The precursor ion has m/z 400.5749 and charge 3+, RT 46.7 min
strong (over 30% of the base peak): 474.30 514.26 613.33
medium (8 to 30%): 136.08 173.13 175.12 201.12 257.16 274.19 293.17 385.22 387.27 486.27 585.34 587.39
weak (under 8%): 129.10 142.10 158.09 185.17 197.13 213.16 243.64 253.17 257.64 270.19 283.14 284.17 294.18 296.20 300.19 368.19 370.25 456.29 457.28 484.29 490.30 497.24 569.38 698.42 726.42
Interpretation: LRDEVLSLVR (0.99)
Mods: none; Calculated monoisotopic mass: 1198.7034 Da; Precursor mass error: -0.4 ppm; Share of listed intensity explained: 90%; Precursor neutral mass: 1198.703 Da; Order taken from the database: L1-R2
Identified fragments:
158.09 y1-NH3
173.13 int LS-CO
175.12 y1
185.17 int VL-CO
201.12 int LS
213.16 int VL
253.17 b2-NH3
257.16 y2-NH3
257.64 b4²⁺
270.19 b2
274.19 y2
300.19 int VLS
368.19 b3-NH3
370.25 y3-NH3
385.22 b3
387.27 y3
456.29 y4-H2O
457.28 y4-NH3
474.30 y4
486.27 a4
497.24 b4-NH3
514.26 b4
569.38 y5-H2O
585.34 a5
587.39 y5
613.33 b5
698.42 a6
726.42 b6

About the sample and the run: The study's record names Sulfurospirillum multivorans and Sulfurospirillum cavolei NBRC 109482. Sample details: material: cells; extract: crude extract, short SDS gel cleanup. Digestion enzyme: trypsin. Data were collected with HCD fragmentation on Orbitrap Fusion.